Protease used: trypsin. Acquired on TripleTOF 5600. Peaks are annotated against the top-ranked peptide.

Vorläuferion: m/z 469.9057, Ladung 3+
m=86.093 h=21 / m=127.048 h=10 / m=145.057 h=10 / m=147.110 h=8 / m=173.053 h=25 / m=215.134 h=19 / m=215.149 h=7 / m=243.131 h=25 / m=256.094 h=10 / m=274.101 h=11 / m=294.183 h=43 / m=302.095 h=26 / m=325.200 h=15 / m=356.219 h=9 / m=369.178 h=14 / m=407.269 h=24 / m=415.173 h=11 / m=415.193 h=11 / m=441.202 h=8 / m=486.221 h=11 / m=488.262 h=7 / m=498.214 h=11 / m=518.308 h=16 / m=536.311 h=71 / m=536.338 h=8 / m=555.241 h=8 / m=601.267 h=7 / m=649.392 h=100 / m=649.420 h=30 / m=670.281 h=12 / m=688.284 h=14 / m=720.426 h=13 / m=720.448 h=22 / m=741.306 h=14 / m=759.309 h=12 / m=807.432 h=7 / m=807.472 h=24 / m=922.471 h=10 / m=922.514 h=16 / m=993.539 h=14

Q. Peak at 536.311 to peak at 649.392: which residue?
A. gap=113.081; residue=leucine or isoleucine (L/I); residue mass=113.084

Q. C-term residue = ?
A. K = lysine.

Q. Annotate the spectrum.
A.
mz,ion
649.392,y5
536.311,y4
294.183,y2
302.095,b3
173.053,b2
807.472,y7
407.269,y3
325.200,y5^2
741.306,b8-H2O
688.284,b7
993.539,y9
720.426,y6
670.281,b7-H2O
759.309,b8
486.221,b5
274.101,a3
922.471,y8
356.219,int(LEI)
147.110,y1
488.262,y9-H2O^2

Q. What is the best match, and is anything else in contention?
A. GDELADSALEIFK
Match probability: 0.99
Other contenders: -

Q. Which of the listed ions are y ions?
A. y1, y2, y3, y4, y5, y6, y7, y8 and y9.